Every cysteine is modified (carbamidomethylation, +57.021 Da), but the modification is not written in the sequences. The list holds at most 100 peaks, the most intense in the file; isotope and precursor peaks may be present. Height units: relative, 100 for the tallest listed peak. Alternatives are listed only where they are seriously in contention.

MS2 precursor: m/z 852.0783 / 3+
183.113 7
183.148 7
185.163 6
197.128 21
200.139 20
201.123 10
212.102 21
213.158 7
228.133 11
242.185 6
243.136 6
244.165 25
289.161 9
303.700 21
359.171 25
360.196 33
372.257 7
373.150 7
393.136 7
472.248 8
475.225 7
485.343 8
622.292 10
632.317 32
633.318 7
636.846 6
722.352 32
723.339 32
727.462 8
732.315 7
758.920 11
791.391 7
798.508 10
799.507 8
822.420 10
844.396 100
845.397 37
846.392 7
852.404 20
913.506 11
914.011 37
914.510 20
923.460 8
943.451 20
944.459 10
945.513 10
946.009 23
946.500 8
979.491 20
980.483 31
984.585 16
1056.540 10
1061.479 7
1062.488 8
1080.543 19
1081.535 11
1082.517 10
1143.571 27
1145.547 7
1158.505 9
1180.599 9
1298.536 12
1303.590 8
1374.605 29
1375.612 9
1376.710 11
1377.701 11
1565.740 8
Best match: DGYYFHVTNSNLSLVPDYFFR (0.90)
Molecular formula: C121H164N28O34
Calculated monoisotopic mass: 2553.1965 Da
Precursor mass error: +6.5 ppm
Explained intensity: 25%
Precursor neutral mass: 2553.213 Da
Ion assignments:
ion	m/z
y4	632.32
y4 iso1	633.32
y6	844.40
y6 iso1	845.40
y6 iso2	846.39
y7	943.45
y7 iso1	944.46
y8	1056.54
y9	1143.57
b11	1298.54
Looks chimeric with: GEWFLFDHNGVAVTGTVTFNGQR, 3+, precursor 851.42. Ions: y3 360.20, b3 373.15, y6 722.35, y9 979.49

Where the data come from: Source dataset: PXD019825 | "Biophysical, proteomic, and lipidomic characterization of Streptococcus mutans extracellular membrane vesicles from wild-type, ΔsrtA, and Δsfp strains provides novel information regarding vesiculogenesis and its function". Origin (species): Streptococcus mutans serotype C. The sample: material: cytoplasmic membrane; medium: Terleckyj defined medium; genotype: srtA deletion. Proteins were digested with trypsin. The mass spectrometer used for acquisition was Q Exactive HF.